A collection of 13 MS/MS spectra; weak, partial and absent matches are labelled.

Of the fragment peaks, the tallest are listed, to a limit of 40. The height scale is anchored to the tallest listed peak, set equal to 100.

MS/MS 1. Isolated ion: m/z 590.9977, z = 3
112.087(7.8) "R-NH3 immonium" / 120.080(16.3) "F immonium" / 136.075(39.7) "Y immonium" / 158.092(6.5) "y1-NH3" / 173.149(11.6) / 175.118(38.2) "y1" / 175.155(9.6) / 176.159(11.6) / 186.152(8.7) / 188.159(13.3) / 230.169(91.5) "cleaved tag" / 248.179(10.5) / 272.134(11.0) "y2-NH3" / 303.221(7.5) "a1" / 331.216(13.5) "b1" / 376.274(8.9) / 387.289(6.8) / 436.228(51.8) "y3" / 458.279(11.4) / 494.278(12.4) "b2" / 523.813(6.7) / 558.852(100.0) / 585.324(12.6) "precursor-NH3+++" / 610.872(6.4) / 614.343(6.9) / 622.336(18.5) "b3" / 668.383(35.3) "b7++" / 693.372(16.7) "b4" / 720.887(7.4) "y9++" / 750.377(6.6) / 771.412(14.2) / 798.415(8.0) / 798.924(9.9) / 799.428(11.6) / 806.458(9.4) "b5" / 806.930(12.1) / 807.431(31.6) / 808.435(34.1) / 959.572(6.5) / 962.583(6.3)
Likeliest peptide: (tmt)-TYQAIK(tmt)D(cam)FNR (prob. 75%)
Precursor neutral mass: 1769.971 Da

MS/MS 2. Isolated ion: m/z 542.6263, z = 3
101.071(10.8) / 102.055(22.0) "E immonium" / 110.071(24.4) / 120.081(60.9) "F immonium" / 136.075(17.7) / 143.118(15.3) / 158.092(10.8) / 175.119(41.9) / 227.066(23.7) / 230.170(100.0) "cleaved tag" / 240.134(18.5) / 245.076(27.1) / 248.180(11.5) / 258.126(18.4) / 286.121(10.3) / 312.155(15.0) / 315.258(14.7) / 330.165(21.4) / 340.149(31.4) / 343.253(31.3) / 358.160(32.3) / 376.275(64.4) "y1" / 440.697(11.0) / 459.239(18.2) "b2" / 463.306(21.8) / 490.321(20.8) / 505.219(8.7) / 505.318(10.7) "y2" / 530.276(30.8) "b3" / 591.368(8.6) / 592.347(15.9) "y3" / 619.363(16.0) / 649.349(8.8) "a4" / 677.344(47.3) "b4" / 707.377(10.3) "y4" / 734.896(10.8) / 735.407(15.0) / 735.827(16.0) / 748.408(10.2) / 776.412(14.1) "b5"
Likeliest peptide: (tmt)-NDAFVAADSEK(tmt) at M+1 (prob. 99%)
Modified residues: a TMT 6/10/11-plex tag on the N-terminus and a TMT 6/10/11-plex tag on K11; Precursor neutral mass: 1624.857 Da (M+1 peak); Residues the ladder does not order: N1-D2

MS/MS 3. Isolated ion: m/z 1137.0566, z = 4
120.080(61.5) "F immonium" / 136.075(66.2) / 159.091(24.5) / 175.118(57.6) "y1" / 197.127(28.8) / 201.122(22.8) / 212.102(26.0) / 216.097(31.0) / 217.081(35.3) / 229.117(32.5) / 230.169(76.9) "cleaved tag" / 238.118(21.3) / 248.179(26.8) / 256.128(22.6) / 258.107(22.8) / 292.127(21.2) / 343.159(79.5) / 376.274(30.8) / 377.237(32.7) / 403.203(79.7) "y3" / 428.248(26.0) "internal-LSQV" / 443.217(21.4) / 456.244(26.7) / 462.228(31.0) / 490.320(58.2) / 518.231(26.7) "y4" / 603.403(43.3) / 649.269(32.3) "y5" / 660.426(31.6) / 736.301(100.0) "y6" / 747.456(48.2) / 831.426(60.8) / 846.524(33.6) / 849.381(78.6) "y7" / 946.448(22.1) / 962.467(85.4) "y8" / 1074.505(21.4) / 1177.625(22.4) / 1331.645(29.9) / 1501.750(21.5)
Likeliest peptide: (tmt)-SLTQEIDFLQQLFEM(ox)ELSQVQTNVSDTNVILSMDNNR (prob. 60%)
Precursor neutral mass: 4544.197 Da

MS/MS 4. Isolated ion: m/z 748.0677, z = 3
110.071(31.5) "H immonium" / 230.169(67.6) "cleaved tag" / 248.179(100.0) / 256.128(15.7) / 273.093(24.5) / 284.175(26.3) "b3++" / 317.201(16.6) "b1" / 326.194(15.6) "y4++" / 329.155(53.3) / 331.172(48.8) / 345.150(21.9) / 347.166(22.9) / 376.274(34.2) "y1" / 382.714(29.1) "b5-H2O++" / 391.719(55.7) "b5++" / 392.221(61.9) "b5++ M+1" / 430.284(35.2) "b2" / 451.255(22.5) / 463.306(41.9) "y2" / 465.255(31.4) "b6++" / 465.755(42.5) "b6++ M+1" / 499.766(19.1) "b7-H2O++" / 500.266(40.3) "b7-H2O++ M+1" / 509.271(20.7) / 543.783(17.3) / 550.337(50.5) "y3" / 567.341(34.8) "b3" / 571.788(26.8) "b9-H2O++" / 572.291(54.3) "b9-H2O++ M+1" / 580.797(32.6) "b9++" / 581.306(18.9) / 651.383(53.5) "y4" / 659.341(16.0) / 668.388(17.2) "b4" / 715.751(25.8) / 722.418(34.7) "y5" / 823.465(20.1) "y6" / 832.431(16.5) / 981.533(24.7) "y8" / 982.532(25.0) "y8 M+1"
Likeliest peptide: (tmt)-SIHTNFSSGVGTTATSSK(tmt) at M+2 (prob. 99%)
Modified residues: a TMT 6/10/11-plex tag on the N-terminus and a TMT 6/10/11-plex tag on K18; Precursor neutral mass: 2241.181 Da (M+2 peak); Residues the ladder does not order: S7-G9, G11-T12

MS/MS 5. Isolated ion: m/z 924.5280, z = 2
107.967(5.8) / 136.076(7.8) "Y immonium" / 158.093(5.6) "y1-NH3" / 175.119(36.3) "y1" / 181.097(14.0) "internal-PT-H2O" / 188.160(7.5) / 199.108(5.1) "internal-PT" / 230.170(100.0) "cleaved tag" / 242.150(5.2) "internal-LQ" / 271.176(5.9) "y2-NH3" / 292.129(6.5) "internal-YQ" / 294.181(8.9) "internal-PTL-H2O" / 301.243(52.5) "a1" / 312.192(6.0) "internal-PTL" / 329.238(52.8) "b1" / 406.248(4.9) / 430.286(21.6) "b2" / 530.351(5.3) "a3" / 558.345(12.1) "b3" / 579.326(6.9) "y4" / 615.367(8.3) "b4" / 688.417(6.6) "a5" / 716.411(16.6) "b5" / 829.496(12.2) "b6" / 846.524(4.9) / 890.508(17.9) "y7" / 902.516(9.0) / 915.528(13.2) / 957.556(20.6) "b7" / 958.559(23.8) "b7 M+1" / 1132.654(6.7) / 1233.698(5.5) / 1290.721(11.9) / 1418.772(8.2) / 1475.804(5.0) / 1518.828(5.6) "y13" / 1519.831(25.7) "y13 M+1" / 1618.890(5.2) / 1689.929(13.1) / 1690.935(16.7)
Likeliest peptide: (tmt)-VTQGTLQPTLYQIR at M+1 (prob. 80%) or (tmt)-VTQGTLQ(deam)PTLYQIR (prob. 10%)
The 1 Da shift has two readings: isotope or deamidation.
Precursor neutral mass: 1847.041 Da (M+1 peak)

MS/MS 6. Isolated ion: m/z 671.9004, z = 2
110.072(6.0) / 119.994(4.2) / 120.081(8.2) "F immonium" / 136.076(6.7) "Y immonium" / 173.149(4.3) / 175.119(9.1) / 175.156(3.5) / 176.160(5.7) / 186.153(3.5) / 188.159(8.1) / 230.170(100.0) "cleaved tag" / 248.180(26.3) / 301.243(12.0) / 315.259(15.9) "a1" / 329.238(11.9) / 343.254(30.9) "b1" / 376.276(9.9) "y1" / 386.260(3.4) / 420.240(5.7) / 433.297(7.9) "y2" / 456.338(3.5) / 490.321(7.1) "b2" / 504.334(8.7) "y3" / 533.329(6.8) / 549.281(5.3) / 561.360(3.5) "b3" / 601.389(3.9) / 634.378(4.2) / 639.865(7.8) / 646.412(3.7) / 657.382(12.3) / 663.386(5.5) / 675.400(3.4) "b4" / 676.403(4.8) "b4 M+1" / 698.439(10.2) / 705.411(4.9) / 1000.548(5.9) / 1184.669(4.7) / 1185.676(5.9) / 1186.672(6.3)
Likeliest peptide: (tmt)-LFANYAGK(tmt) at M+1 (prob. 99%)
Modified residues: a TMT 6/10/11-plex tag on the N-terminus and a TMT 6/10/11-plex tag on K8; Precursor neutral mass: 1341.786 Da (M+1 peak); Residues the ladder does not order: none

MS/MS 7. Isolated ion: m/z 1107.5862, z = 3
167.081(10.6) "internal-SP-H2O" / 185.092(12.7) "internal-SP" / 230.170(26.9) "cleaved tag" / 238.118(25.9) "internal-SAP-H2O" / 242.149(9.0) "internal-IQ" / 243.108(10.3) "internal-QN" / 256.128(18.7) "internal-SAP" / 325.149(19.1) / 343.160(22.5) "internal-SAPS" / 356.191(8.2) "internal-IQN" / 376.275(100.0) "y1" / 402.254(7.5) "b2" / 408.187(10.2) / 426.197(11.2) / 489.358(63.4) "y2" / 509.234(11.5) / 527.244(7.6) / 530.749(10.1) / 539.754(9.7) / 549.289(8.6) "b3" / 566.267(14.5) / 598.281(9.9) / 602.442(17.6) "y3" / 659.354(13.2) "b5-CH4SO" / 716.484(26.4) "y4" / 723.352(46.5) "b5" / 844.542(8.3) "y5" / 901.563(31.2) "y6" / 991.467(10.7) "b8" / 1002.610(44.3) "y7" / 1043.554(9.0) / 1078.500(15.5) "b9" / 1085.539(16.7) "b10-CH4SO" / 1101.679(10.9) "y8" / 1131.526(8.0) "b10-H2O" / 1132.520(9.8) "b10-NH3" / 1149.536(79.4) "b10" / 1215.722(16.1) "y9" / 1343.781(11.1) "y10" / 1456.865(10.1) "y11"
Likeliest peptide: (tmt)-TAM(ox)SSPGNSAPSASTTAVIQNVTGQNIIK(tmt) at M+1 (prob. 99%)
Modified residues: a TMT 6/10/11-plex tag on the N-terminus, oxidation on M3 and a TMT 6/10/11-plex tag on K29; Precursor neutral mass: 3319.737 Da (M+1 peak); Residues the ladder does not order: T1-A2, P6-N8, P11-V18

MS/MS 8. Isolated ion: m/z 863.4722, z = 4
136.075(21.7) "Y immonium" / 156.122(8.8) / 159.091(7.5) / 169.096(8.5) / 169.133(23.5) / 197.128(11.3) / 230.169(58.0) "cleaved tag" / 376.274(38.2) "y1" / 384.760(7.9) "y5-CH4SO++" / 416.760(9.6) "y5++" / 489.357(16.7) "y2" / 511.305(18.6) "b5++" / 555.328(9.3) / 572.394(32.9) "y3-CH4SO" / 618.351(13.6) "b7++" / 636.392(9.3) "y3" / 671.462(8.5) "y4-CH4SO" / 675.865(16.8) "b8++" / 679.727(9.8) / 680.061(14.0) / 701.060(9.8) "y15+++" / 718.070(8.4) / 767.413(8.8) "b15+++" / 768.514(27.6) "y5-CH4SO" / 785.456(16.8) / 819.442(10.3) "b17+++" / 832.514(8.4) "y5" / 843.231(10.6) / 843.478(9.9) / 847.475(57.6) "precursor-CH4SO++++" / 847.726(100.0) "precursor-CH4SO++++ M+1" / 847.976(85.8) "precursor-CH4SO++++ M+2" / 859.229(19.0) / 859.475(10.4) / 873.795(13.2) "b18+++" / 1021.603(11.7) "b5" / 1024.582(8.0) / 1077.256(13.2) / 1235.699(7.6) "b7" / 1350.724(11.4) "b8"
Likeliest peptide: (tmt)-GYVK(tmt)DVDDGLK(tmt)AAEEVGYPVM(ox)IK(tmt) + a sodium ion in place of a proton (+21.982 Da) (site open) (prob. 40%)
Precursor neutral mass: 3449.860 Da

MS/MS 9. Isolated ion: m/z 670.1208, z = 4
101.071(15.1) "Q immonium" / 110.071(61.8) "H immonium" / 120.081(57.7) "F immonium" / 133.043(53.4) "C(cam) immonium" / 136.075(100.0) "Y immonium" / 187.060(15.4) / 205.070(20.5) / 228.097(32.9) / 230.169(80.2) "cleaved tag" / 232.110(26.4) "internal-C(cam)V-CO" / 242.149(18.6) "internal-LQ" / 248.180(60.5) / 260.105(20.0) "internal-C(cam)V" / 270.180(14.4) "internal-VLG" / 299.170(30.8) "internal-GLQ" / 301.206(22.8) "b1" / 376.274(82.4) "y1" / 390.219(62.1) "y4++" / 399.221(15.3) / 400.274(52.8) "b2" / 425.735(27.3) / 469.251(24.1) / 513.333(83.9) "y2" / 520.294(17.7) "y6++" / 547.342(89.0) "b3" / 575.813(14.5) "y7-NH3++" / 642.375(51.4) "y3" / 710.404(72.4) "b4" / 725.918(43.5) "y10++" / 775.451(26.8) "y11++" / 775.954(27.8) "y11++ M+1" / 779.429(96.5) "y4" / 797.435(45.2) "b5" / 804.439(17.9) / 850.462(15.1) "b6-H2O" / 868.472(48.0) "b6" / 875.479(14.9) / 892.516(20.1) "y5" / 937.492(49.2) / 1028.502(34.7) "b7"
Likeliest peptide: (tmt)-AVFYSAC(cam)VVLGLQFLHEHK(tmt) at M+1 (prob. 99%)
Modified residues: a TMT 6/10/11-plex tag on the N-terminus, carbamidomethylation on C7 and a TMT 6/10/11-plex tag on K19; Precursor neutral mass: 2676.454 Da (M+1 peak); Residues the ladder does not order: L10-Q13

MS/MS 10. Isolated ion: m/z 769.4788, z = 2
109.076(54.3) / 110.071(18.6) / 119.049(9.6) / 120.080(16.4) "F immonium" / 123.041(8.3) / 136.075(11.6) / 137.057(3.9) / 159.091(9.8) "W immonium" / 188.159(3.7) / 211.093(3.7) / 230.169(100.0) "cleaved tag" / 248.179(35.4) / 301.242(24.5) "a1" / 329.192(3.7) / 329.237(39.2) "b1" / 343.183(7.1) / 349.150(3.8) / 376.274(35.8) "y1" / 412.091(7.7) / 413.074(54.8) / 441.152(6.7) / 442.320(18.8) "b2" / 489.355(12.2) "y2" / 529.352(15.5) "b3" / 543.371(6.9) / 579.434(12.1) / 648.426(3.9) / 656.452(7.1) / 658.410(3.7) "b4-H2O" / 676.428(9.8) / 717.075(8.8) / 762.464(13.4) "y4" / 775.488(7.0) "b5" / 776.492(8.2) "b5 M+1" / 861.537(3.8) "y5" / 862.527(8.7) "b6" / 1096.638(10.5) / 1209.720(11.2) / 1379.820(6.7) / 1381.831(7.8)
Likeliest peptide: (tmt)-VLSFVSWIK(tmt) at M+1 (prob. 99%)
Modified residues: a TMT 6/10/11-plex tag on the N-terminus and a TMT 6/10/11-plex tag on K9; Precursor neutral mass: 1536.943 Da (M+1 peak); Residues the ladder does not order: none

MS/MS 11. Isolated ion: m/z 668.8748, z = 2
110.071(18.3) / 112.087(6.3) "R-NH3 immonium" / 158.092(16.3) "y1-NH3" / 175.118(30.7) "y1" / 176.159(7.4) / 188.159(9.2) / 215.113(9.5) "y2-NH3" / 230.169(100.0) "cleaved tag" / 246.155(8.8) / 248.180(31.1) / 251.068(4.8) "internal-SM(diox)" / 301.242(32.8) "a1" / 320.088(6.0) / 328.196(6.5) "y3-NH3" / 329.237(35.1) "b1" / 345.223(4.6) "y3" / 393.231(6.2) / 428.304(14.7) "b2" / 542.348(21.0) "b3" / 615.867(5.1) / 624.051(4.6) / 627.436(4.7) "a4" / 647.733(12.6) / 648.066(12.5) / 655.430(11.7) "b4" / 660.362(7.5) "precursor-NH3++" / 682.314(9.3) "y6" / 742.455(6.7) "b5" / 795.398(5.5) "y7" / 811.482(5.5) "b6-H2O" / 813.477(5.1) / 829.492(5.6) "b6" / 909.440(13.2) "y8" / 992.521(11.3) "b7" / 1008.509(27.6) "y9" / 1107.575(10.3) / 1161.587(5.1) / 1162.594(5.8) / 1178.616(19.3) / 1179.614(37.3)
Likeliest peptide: (tmt)-VVNISSM(diox)LGR (prob. 90%)
Modified residues: a TMT 6/10/11-plex tag on the N-terminus and dioxidation on M7; Mass error: -2.5 ppm; Precursor neutral mass: 1335.735 Da; Residues the ladder does not order: L8-G9

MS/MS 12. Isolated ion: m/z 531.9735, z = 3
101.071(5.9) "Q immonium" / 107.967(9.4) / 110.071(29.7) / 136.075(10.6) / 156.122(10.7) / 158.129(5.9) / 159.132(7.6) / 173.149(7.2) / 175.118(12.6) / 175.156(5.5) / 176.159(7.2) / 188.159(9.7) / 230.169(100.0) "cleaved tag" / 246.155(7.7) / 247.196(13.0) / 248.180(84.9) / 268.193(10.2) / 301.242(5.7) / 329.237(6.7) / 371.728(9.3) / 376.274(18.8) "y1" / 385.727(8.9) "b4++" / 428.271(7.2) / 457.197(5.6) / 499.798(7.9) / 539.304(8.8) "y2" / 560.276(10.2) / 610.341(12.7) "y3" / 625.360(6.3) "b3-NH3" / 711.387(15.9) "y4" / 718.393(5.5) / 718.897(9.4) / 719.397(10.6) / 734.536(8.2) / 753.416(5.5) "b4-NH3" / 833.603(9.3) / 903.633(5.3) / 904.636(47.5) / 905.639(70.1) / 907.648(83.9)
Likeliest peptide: (tmt)-RQQQLTAM(diox)K(tmt) (prob. 40%)
Precursor neutral mass: 1592.899 Da

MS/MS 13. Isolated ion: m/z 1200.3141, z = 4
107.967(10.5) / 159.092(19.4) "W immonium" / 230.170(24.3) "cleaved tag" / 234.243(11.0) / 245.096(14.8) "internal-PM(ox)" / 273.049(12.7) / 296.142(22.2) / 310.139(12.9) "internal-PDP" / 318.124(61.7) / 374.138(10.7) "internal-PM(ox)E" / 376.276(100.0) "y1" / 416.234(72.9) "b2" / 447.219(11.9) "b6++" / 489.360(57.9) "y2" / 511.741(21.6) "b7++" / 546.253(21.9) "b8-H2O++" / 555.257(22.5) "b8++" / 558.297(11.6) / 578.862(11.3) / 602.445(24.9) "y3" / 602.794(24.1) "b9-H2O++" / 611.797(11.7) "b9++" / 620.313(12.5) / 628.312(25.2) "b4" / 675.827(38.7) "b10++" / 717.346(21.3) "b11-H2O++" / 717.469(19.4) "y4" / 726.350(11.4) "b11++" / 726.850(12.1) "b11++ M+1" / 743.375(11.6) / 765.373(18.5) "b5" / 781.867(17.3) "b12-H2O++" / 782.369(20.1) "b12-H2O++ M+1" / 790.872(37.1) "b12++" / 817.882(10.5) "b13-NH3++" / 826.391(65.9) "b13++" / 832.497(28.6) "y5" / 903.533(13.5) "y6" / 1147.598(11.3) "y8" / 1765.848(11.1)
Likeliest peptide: (tmt)-ADPDHQESLQTEAIPDPM(ox)EGEQTWPTEEELDEADDLLK(tmt) at M+2 (prob. 65%) or (tmt)-ADPDHQESLQTEAIPDPMEGEQTW(ox)PTEEELDEADDLLK(tmt) at M+2 (prob. 15%)
Same sequence; the site is what is uncertain.
Precursor neutral mass: 4797.227 Da (M+2 peak)

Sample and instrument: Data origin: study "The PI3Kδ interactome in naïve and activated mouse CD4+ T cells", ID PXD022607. The specimen is from Mus musculus. The sample: material: CD4+ T cell blasts; extract: streptavidin affinity purification; mixed: p110δ-AviTag vs control pull-down, unstimulated vs TCR-stimulated. Proteolytic enzyme: trypsin. Instrument = Q Exactive Plus; fragmentation = HCD.